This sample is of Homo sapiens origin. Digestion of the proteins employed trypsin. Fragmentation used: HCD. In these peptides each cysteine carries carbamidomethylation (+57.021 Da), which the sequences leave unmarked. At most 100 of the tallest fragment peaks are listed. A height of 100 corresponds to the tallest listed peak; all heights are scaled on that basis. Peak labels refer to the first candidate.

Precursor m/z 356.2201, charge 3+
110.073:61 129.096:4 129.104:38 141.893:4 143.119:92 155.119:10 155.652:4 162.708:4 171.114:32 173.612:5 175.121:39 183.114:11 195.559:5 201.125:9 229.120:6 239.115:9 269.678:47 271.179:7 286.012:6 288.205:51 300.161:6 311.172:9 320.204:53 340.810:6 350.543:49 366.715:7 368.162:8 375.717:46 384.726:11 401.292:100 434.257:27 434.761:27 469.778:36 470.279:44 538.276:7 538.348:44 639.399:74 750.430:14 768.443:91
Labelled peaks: y1 +R 175.121, y2 +L 288.205, y3 +L 401.292, y4 +H 538.348, y4(2+) 269.678, y5 +T 639.399, y5(2+) 320.204, y6 +E 768.443, y6(2+) 384.726, y7(2+) +V 434.257, y8(2+) +A 469.778, y2-NH3 271.179, y6-H2O 750.430, y6-H2O(2+) 375.717, b2-NH3 183.114, p-NH3(3+) 350.543, int AV-CO 143.119, int AV 171.114, int VE-CO 201.125, int VE 229.120, int TH 239.115, int ETH 368.162, imm. H 110.073, y7(2+) isotope 434.761
Rank 1: KAVETHLLR
Conf.: 99%
Alternatives: none close
Chemical formula: C47H83N15O13 | Precursor mass error: +8.4 ppm | Intensity explained: 86% | Backbone bonds with an ion: 8 of 8 | Residues the ladder does not order: none